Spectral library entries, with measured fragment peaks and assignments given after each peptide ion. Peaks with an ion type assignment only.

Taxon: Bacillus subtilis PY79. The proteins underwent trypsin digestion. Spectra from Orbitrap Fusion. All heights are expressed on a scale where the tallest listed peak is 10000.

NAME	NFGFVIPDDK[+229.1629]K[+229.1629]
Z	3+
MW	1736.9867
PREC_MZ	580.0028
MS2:
120.081   2820 = Imm-F
177.103   473 = FG-CO internal
205.098   679 = FG internal
230.171   2365 = cleaved tag
234.124   1686 = a2
245.093   658 = b2-NH3
262.119   1544 = b2
302.115   286 = b3-NH3
304.167   559 = GFV internal
319.141   1036 = b3
376.277   1372 = y1
733.537   2162 = y2
848.564   1884 = y3
963.590   720 = y4
1060.644   10000 = y5
1173.727   2305 = y6
1272.798   775 = y7
1419.867   300 = y8
1476.888   401 = y9
Chance of being right: 0.99